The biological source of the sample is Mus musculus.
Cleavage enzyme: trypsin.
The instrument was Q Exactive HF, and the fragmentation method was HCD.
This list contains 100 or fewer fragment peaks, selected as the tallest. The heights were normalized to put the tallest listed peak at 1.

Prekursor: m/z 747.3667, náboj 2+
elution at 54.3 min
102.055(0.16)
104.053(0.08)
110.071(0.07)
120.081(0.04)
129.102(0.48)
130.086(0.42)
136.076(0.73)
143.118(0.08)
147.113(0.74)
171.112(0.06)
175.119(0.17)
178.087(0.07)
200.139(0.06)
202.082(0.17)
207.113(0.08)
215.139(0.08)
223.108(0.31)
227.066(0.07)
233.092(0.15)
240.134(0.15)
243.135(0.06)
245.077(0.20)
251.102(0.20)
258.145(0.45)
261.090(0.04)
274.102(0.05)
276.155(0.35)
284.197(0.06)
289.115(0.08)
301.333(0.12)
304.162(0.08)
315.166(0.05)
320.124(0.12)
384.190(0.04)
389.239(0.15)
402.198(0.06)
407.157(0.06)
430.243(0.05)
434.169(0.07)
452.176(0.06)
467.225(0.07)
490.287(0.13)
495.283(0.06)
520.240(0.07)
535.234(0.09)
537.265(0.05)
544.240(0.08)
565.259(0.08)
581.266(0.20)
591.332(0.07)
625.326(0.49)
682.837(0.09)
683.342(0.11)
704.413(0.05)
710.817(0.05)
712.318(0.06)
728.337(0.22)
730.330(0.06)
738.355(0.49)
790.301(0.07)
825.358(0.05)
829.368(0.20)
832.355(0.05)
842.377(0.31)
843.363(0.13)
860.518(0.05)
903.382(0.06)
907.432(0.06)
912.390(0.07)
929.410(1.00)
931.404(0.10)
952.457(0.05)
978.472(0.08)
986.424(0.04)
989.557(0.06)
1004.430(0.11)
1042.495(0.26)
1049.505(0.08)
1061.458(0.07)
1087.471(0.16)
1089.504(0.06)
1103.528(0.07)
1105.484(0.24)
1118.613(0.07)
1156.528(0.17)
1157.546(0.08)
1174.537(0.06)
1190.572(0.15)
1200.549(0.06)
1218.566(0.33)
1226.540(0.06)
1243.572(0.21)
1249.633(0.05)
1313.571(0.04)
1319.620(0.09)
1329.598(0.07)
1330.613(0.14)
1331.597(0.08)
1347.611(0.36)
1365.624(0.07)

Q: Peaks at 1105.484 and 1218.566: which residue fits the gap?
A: Observed difference: 113.082. Matching residue: leucine or isoleucine (L/I). Residue mass: 113.084.

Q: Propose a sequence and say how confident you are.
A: EDMEERITTLEK
Certainty: very likely

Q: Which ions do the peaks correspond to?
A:
147.113,y1
276.155,y2
389.239,y3
490.287,y4
591.332,y5
704.413,y6
860.518,y7
989.557,y8
495.283,y8++
1118.613,y9
1249.633,y10
625.326,y10++
682.837,y11++
245.077,b2
790.301,b6
903.382,b7
1004.430,b8
1105.484,b9
1218.566,b10
1347.611,b11
129.102,y1-H2O
130.086,y1-NH3
258.145,y2-H2O
227.066,b2-H2O
986.424,b8-H2O
1087.471,b9-H2O
544.240,b9-H2O++
1200.549,b10-H2O
1329.598,b11-H2O
102.055,a1
1190.572,a10
1319.620,a11
738.355,parent-H2O++
104.053,Imm-M
683.342,y11++ isotope
Looks chimeric with: YSSNLSNFNYER (2+, m/z 747.34): y1 175.119, b2 251.102, y2 304.162, b4 452.176, y3 467.225, b5 565.259, y4 581.266, y5 728.337, y6 842.377, y7 929.410, y8 1042.495, y9 1156.528, y10 1243.572